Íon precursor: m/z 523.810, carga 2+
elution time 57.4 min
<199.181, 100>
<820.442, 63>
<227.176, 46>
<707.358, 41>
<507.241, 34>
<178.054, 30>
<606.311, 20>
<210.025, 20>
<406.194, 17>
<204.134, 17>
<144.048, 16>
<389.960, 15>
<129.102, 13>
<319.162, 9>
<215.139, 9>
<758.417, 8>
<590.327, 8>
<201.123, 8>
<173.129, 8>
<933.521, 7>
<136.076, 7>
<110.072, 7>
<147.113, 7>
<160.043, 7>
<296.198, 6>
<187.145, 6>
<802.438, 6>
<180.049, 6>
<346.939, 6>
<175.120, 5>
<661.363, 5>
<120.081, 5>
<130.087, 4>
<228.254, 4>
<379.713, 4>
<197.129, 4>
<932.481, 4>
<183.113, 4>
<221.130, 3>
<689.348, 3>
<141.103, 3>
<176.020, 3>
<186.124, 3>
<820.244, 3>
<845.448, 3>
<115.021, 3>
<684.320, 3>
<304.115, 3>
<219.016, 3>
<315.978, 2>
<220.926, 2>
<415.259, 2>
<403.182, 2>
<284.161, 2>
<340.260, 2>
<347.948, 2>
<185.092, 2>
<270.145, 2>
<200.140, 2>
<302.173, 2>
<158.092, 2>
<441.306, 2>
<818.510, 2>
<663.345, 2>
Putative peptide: IIITVTSDGK
ID confidence: 99%
Lower-ranked matches: -
Calculated monoisotopic mass: 1045.6019 Da; Measured neutral mass: 1045.605 Da; Residues the ladder does not order: none
Ions assigned:
<199.181, 100> [a2]
<820.442, 63> [y8]
<227.176, 46> [b2]
<707.358, 41> [y7]
<507.241, 34> [y5]
<178.054, 30> [n/a]
<606.311, 20> [y6]
<210.025, 20> [n/a]
<406.194, 17> [y4]
<204.134, 17> [y2]
<144.048, 16> [n/a]
<389.960, 15> [n/a]
<129.102, 13> [y1-H2O]
<319.162, 9> [y3]
<215.139, 9> [internal-IT]
<758.417, 8> [n/a]
<590.327, 8> [n/a]
<201.123, 8> [internal-TV]
<173.129, 8> [internal-TV-CO]
<933.521, 7> [y9]
<136.076, 7> [n/a]
<110.072, 7> [n/a]
<147.113, 7> [y1]
<160.043, 7> [n/a]
<296.198, 6> [n/a]
<187.145, 6> [internal-IT-CO]
<802.438, 6> [y8-H2O]
<180.049, 6> [n/a]
<346.939, 6> [n/a]
<175.120, 5> [n/a]
<661.363, 5> [n/a]
<120.081, 5> [n/a]
<130.087, 4> [y1-NH3]
<228.254, 4> [n/a]
<379.713, 4> [n/a]
<197.129, 4> [internal-IT-H2O]
<932.481, 4> [n/a]
<183.113, 4> [internal-TV-H2O]
<221.130, 3> [n/a]
<689.348, 3> [y7-H2O]
<141.103, 3> [n/a]
<176.020, 3> [n/a]
<186.124, 3> [y2-H2O]
<820.244, 3> [n/a]
<845.448, 3> [n/a]
<115.021, 3> [n/a]
<684.320, 3> [n/a]
<304.115, 3> [internal-TSD]
<219.016, 3> [n/a]
<315.978, 2> [n/a]
<220.926, 2> [n/a]
<415.259, 2> [internal-ITVT]
<403.182, 2> [internal-VTSD]
<284.161, 2> [internal-TVT-H2O]
<340.260, 2> [b3]
<347.948, 2> [n/a]
<185.092, 2> [n/a]
<270.145, 2> [n/a]
<200.140, 2> [n/a]
<302.173, 2> [internal-TVT]
<158.092, 2> [n/a]
<441.306, 2> [b4]
<818.510, 2> [n/a]
<663.345, 2> [n/a]

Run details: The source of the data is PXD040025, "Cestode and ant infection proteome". The sample was sourced from Temnothorax nylanderi. Enzyme used for proteolysis: trypsin. The measurements used Q Exactive HF as the mass spectrometer and HCD for fragmentation.